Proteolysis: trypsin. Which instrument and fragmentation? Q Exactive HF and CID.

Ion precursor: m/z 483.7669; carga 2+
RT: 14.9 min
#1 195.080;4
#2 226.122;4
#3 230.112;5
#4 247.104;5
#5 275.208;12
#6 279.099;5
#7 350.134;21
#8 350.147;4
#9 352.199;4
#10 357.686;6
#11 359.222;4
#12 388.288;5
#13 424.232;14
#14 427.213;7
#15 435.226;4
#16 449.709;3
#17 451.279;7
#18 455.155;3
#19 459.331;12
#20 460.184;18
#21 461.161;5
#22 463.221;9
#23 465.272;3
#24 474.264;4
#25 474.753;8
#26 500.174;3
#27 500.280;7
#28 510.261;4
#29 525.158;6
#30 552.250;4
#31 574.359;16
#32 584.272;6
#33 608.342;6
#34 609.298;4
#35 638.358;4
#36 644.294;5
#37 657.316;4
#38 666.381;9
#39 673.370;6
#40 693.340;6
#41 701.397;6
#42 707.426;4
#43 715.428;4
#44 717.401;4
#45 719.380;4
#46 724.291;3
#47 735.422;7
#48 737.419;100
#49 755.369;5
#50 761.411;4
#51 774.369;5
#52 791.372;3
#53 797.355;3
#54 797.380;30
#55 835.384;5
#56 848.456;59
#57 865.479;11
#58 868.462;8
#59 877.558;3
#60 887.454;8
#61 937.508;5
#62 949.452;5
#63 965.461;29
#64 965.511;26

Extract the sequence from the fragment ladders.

Precursor (2+) at m/z 483.7669: neutral mass 965.519 Da.

From the C-terminus, the y series, with water plus one proton (19.018) as its origin:
y2 275.208: +256.190 = perhaps K + K
y3 388.288: +113.080 = L/I
y4 459.331: +71.043 = A
y5 574.359: +115.028 = D
y6 737.419: +163.060 = Y
y7 865.479: +128.060 = Q
Subtract the last y ion from the whole peptide (MH+): 101.05 = T

Combined: TQYDAL<256.190>. These steps give only the mass of each gap. L stands for leucine or isoleucine, which have the same mass.

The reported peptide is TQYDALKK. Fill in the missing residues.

- KK: calculated 256.190, observed 256.190
Total: 965.518 Da calculated, 965.519 Da from the precursor.

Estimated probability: 0.99
Fragment ions: 230.11 b2, 275.21 y2, 350.13 internal-YDA, 388.29 y3, 424.23 y7-H2O++, 459.33 y4, 463.22 internal-YDAL, 474.75 p-H2O++, 574.36 y5, 737.42 y6, 848.46 y7-NH3, 865.48 y7